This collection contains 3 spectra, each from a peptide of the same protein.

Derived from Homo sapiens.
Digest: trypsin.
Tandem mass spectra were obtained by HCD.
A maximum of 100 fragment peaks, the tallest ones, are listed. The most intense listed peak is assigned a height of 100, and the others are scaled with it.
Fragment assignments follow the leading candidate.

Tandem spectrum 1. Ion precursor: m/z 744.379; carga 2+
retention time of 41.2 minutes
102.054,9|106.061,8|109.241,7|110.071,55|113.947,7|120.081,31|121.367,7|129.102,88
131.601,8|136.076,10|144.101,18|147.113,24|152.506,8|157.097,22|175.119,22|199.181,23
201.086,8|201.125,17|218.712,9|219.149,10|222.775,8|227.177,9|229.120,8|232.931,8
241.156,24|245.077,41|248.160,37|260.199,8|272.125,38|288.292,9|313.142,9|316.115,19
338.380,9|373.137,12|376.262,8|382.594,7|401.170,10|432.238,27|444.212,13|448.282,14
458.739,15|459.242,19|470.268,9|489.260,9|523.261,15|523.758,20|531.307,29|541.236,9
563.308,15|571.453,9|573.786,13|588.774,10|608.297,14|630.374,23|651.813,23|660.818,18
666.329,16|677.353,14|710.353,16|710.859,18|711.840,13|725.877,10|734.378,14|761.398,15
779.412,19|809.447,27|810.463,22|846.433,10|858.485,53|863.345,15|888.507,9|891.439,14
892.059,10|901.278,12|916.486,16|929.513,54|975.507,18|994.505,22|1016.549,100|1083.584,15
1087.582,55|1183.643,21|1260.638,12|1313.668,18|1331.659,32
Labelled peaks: 102.054 is Imm-E | 129.102 is a2 | 157.097 is b2 | 175.119 is y1 | 272.125 is b3 | 316.115 is int DEA | 401.170 is b4 | 432.238 is y3 | 531.307 is y4 | 541.236 is b6-H2O | 630.374 is y5 | 666.329 is y12²⁺ | 858.485 is y7 | 929.513 is y8 | 1016.549 is y9 | 1087.582 is y10 | 1313.668 is y12-H2O | 1331.659 is y12
Best match: GVDEASADLVVWAR
Est. probability: 99%
Other candidates: none

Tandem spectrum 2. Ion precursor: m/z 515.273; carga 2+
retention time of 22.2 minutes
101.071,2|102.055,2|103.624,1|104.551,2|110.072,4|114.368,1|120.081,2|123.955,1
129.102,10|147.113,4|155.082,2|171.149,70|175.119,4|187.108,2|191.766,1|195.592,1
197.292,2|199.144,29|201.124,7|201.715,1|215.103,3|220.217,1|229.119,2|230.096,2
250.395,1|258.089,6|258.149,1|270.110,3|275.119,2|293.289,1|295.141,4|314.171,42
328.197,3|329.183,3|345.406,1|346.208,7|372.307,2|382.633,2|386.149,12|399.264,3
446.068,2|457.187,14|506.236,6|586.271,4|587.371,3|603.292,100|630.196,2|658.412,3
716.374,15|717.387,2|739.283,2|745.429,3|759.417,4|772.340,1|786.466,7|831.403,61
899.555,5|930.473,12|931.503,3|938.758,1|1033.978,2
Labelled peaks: 101.071 is Imm-Q | 129.102 is y1-H2O | 147.113 is y1 | 171.149 is a2 | 187.108 is int VD-CO | 199.144 is b2 | 201.124 is y2-NH3 | 215.103 is int VD | 229.119 is int DI | 230.096 is int PC(cam)-CO | 258.089 is int PC(cam) | 314.171 is b3 | 328.197 is y3-H2O | 329.183 is y3-NH3 | 346.208 is y3 | 386.149 is int PC(cam)Q | 457.187 is int PC(cam)QA | 506.236 is y4 | 586.271 is y5-NH3 | 603.292 is y5 | 716.374 is y6 | 831.403 is y7 | 930.473 is y8
Best match: VVDIPC(cam)QAK
Est. probability: 99%
Other candidates: none

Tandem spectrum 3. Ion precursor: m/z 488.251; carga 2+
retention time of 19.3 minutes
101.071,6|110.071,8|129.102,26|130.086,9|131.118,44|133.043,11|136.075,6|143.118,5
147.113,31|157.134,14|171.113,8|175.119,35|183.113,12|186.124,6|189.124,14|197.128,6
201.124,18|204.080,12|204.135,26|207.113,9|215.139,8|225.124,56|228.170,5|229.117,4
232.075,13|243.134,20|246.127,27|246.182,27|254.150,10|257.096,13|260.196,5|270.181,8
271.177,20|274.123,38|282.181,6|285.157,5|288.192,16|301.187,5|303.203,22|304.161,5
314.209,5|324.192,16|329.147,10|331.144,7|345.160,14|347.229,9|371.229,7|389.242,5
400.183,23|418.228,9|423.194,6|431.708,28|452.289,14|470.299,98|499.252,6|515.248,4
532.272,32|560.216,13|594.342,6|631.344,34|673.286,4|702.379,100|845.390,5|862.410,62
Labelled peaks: 129.102 is y1-H2O | 130.086 is y1-NH3 | 133.043 is Imm-C(cam) | 147.113 is y1 | 186.124 is y2-H2O | 204.135 is y2 | 246.127 is a2 | 274.123 is b2 | 285.157 is int AVN | 303.203 is y3 | 329.147 is int VND | 331.144 is int C(cam)AV | 345.160 is b3 | 400.183 is int AVND | 418.228 is y4 | 423.194 is y8-NH3²⁺ | 431.708 is y8²⁺ | 515.248 is y5-NH3 | 532.272 is y5 | 631.344 is y6 | 702.379 is y7 | 845.390 is y8-NH3 | 862.410 is y8
Best match: LC(cam)AVNDVGK
Est. probability: 99%
Other candidates: none

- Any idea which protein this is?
  Protein sidekick-2 (SDK2, Q58EX2).